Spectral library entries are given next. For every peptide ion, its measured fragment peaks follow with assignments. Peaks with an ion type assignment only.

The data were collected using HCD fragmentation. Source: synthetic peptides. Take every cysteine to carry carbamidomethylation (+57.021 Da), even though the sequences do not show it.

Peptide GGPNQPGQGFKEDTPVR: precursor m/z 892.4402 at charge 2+
m/z = 1441.724; int = 5; ion = y13-NH3
m/z = 1330.673; int = 100; ion = y12
m/z = 1313.653; int = 13; ion = y12-NH3
m/z = 1233.614; int = 17; ion = y11
m/z = 1176.611; int = 6; ion = y10
m/z = 1159.583; int = 5; ion = y10-NH3
m/z = 1048.543; int = 26; ion = y9
m/z = 991.520; int = 6; ion = y8
m/z = 844.455; int = 10; ion = y7
m/z = 721.363; int = 9; ion = y13-NH3²⁺
m/z = 716.363; int = 13; ion = y6
m/z = 665.844; int = 13; ion = y12²⁺
m/z = 617.324; int = 4; ion = y11²⁺
m/z = 587.317; int = 11; ion = y5
m/z = 580.290; int = 4; ion = y10-NH3²⁺
m/z = 472.287; int = 60; ion = y4
m/z = 455.267; int = 5; ion = y4-NH3
m/z = 454.208; int = 10; ion = b5
m/z = 437.181; int = 14; ion = b5-NH3
m/z = 371.239; int = 19; ion = y3
m/z = 340.162; int = 22; ion = internal PNQ
m/z = 326.146; int = 19; ion = b4
m/z = 309.120; int = 10; ion = b4-NH3
m/z = 283.142; int = 5; ion = internal QPG
m/z = 269.127; int = 7; ion = internal GPN
m/z = 243.110; int = 4; ion = internal NQ
m/z = 212.103; int = 44; ion = b3
m/z = 194.093; int = 4; ion = b3-H2O
m/z = 184.109; int = 9; ion = a3
m/z = 175.119; int = 19; ion = y1
m/z = 155.082; int = 5; ion = internal GP
Assignment confidence: 99%

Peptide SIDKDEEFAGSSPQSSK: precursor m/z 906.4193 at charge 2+
m/z = 1368.592; int = 10; ion = y13
m/z = 1266.544; int = 4; ion = b12
m/z = 1253.554; int = 9; ion = y12
m/z = 1124.512; int = 10; ion = y11
m/z = 1035.462; int = 4; ion = b9
m/z = 995.481; int = 24; ion = y10
m/z = 977.469; int = 4; ion = y10-H2O
m/z = 848.410; int = 30; ion = y9
m/z = 817.358; int = 7; ion = b7
m/z = 799.341; int = 3; ion = b7-H2O
m/z = 777.373; int = 35; ion = y8
m/z = 759.363; int = 7; ion = y8-H2O
m/z = 748.842; int = 5; ion = y14²⁺
m/z = 720.355; int = 12; ion = y7
m/z = 688.311; int = 8; ion = b6
m/z = 633.321; int = 23; ion = y6
m/z = 615.310; int = 7; ion = y6-H2O
m/z = 559.273; int = 19; ion = b5
m/z = 546.288; int = 100; ion = y5
m/z = 541.258; int = 12; ion = b5-H2O
m/z = 529.264; int = 7; ion = y5-NH3
m/z = 528.280; int = 14; ion = y5-H2O
m/z = 521.186; int = 3; ion = internal DEEF
m/z = 488.199; int = 3; ion = internal DKDE
m/z = 449.234; int = 7; ion = y4
m/z = 444.248; int = 4; ion = b4
m/z = 432.207; int = 9; ion = y4-NH3
m/z = 431.228; int = 4; ion = y4-H2O
m/z = 400.182; int = 9; ion = internal SSPQ
m/z = 374.120; int = 8; ion = internal DEE
m/z = 359.156; int = 17; ion = internal DKD
m/z = 321.177; int = 38; ion = y3
m/z = 316.151; int = 8; ion = b3
m/z = 313.150; int = 21; ion = internal SPQ
m/z = 303.169; int = 4; ion = y3-H2O
m/z = 295.140; int = 9; ion = internal SPQ-H2O
m/z = 272.126; int = 4; ion = internal SSP
m/z = 245.078; int = 6; ion = internal DE
m/z = 244.129; int = 44; ion = internal DK
m/z = 234.145; int = 12; ion = y2
m/z = 226.118; int = 77; ion = internal PQ
m/z = 216.134; int = 4; ion = y2-H2O
m/z = 201.123; int = 16; ion = b2
m/z = 198.124; int = 8; ion = internal PQ-CO
m/z = 173.129; int = 59; ion = a2
m/z = 147.113; int = 12; ion = y1
m/z = 130.086; int = 6; ion = y1-NH3
m/z = 129.102; int = 64; ion = y1-H2O
Assignment confidence: 99%

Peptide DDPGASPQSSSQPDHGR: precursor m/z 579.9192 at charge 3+
m/z = 1195.542; int = 16; ion = y11
m/z = 1098.495; int = 10; ion = y10
m/z = 970.432; int = 50; ion = y9
m/z = 953.412; int = 6; ion = y9-NH3
m/z = 952.428; int = 6; ion = y9-H2O
m/z = 883.402; int = 26; ion = y8
m/z = 866.382; int = 5; ion = y8-NH3
m/z = 796.368; int = 25; ion = y7
m/z = 754.853; int = 6; ion = y15²⁺ isotope
m/z = 754.349; int = 6; ion = y15²⁺
m/z = 709.337; int = 13; ion = y6
m/z = 705.823; int = 6; ion = y14²⁺
m/z = 692.312; int = 7; ion = y6-NH3
m/z = 641.795; int = 11; ion = y12²⁺
m/z = 598.276; int = 52; ion = y11²⁺
m/z = 589.271; int = 11; ion = y11-H2O²⁺
m/z = 564.252; int = 5; ion = y5-NH3
m/z = 549.747; int = 6; ion = y10²⁺
m/z = 541.239; int = 7; ion = y10-NH3²⁺
m/z = 538.264; int = 14; ion = internal PGASPQ
m/z = 503.232; int = 5; ion = y15³⁺
m/z = 485.721; int = 6; ion = y9²⁺
m/z = 484.226; int = 12; ion = y4
m/z = 410.201; int = 5; ion = internal PGASP
m/z = 400.182; int = 8; ion = internal SPQS
m/z = 369.199; int = 100; ion = y3
m/z = 367.124; int = 6; ion = b4-H2O
m/z = 346.660; int = 9; ion = y6-NH3²⁺
m/z = 346.168; int = 7; ion = y6-H2O²⁺
m/z = 313.151; int = 52; ion = internal SPQ
m/z = 295.140; int = 30; ion = internal SPQ-H2O
m/z = 291.143; int = 25; ion = y5²⁺
m/z = 232.140; int = 14; ion = y2
m/z = 231.062; int = 12; ion = b2
m/z = 226.119; int = 55; ion = internal PQ
m/z = 216.098; int = 12; ion = internal QS
m/z = 203.066; int = 17; ion = a2
m/z = 198.124; int = 10; ion = internal PQ-CO
m/z = 185.091; int = 7; ion = internal SP
m/z = 175.119; int = 10; ion = y1
m/z = 159.076; int = 6; ion = internal AS
m/z = 157.097; int = 5; ion = internal SP-CO
m/z = 155.081; int = 27; ion = internal PG
m/z = 127.086; int = 5; ion = internal PG-CO
m/z = 110.071; int = 7; ion = imm H
m/z = 101.071; int = 18; ion = imm Q
Assignment confidence: 99%

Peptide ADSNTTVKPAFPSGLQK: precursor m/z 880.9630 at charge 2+
m/z = 1272.737; int = 6; ion = y12
m/z = 1072.617; int = 22; ion = y10
m/z = 944.520; int = 69; ion = y9
m/z = 927.501; int = 9; ion = y9-NH3
m/z = 926.515; int = 9; ion = y9-H2O
m/z = 847.469; int = 9; ion = y8
m/z = 776.430; int = 27; ion = y7
m/z = 629.361; int = 100; ion = y6
m/z = 612.338; int = 11; ion = y6-NH3
m/z = 611.352; int = 9; ion = y6-H2O
m/z = 572.230; int = 19; ion = b6-H2O
m/z = 557.271; int = 8; ion = internal PAFPSG
m/z = 532.307; int = 9; ion = y5
m/z = 489.194; int = 8; ion = b5
m/z = 483.257; int = 18; ion = internal PSGLQ
m/z = 471.183; int = 10; ion = b5-H2O
m/z = 445.277; int = 17; ion = y4
m/z = 444.260; int = 19; ion = internal KPAF
m/z = 388.255; int = 7; ion = y3
m/z = 388.147; int = 6; ion = b4
m/z = 370.134; int = 8; ion = b4-H2O
m/z = 355.198; int = 19; ion = internal PSGL
m/z = 316.165; int = 18; ion = internal PAF
m/z = 303.130; int = 10; ion = internal SNT
m/z = 285.120; int = 10; ion = internal SNT-H2O
m/z = 275.171; int = 17; ion = y2
m/z = 274.103; int = 7; ion = b3
m/z = 258.144; int = 41; ion = y2-NH3
m/z = 257.160; int = 24; ion = y2-H2O
m/z = 242.113; int = 16; ion = internal PSG
m/z = 228.170; int = 6; ion = internal VK
m/z = 224.104; int = 8; ion = internal PSG-H2O
m/z = 216.098; int = 10; ion = internal NT
m/z = 202.082; int = 12; ion = internal SN
m/z = 187.071; int = 17; ion = b2
m/z = 185.092; int = 12; ion = internal PS
m/z = 169.097; int = 12; ion = internal PA
m/z = 159.077; int = 6; ion = a2
m/z = 147.113; int = 14; ion = y1
m/z = 130.086; int = 11; ion = y1-NH3
m/z = 129.102; int = 44; ion = y1-H2O
m/z = 101.071; int = 6; ion = imm Q
Assignment confidence: 99%

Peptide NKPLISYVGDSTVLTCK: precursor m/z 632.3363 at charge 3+
m/z = 1079.542; int = 13; ion = y10
m/z = 980.471; int = 100; ion = y9
m/z = 962.457; int = 14; ion = y9-H2O
m/z = 923.449; int = 21; ion = y8
m/z = 915.538; int = 6; ion = b8
m/z = 816.462; int = 58; ion = b7
m/z = 808.423; int = 25; ion = y7
m/z = 721.392; int = 21; ion = y6
m/z = 703.387; int = 7; ion = y6-H2O
m/z = 673.388; int = 6; ion = internal PLISYV
m/z = 653.398; int = 37; ion = b6
m/z = 635.389; int = 26; ion = b6-H2O
m/z = 620.342; int = 32; ion = y5
m/z = 574.327; int = 10; ion = internal PLISY
m/z = 566.369; int = 15; ion = b5
m/z = 549.339; int = 9; ion = b5-NH3
m/z = 521.275; int = 57; ion = y4
m/z = 503.266; int = 9; ion = y4-H2O
m/z = 453.280; int = 6; ion = b4
m/z = 408.191; int = 56; ion = y3
m/z = 324.229; int = 11; ion = internal PLI
m/z = 307.143; int = 37; ion = y2
m/z = 272.124; int = 7; ion = internal VGD
m/z = 262.085; int = 7; ion = internal TC
m/z = 251.102; int = 15; ion = internal SY
m/z = 243.146; int = 11; ion = b2
m/z = 226.118; int = 15; ion = b2-NH3
m/z = 223.108; int = 10; ion = internal SY-CO
m/z = 211.144; int = 15; ion = internal PL
m/z = 201.123; int = 8; ion = internal IS
m/z = 183.149; int = 8; ion = internal PL-CO
m/z = 173.128; int = 6; ion = internal IS-CO
m/z = 147.113; int = 11; ion = y1
m/z = 136.076; int = 85; ion = imm Y
m/z = 129.102; int = 27; ion = y1-H2O
Assignment confidence: 99%

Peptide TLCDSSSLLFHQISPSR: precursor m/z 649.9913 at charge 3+
m/z = 1284.707; int = 4; ion = y11
m/z = 1084.587; int = 17; ion = y9
m/z = 971.507; int = 30; ion = y8
m/z = 824.437; int = 31; ion = y7
m/z = 787.396; int = 4; ion = y14²⁺
m/z = 687.379; int = 27; ion = y6
m/z = 670.351; int = 5; ion = y6-NH3
m/z = 559.321; int = 15; ion = y5
m/z = 526.276; int = 3; ion = internal LFHQ
m/z = 486.257; int = 4; ion = y8²⁺
m/z = 446.235; int = 20; ion = y4
m/z = 412.722; int = 10; ion = y7²⁺
m/z = 363.096; int = 8; ion = internal CDS
m/z = 359.204; int = 9; ion = y3
m/z = 345.087; int = 3; ion = internal CDS-H2O
m/z = 342.173; int = 4; ion = y3-NH3
m/z = 285.134; int = 5; ion = internal FH
m/z = 276.065; int = 14; ion = internal CD
m/z = 266.124; int = 3; ion = internal HQ
m/z = 227.176; int = 4; ion = internal LL
m/z = 215.139; int = 12; ion = b2
m/z = 201.124; int = 5; ion = internal SL
m/z = 199.180; int = 5; ion = internal LL-CO
m/z = 187.144; int = 100; ion = a2
m/z = 175.119; int = 11; ion = y1
m/z = 173.129; int = 4; ion = internal SL-CO
m/z = 133.043; int = 21; ion = imm C(cam)
m/z = 120.081; int = 7; ion = imm F
m/z = 110.071; int = 13; ion = imm H
Assignment confidence: 99%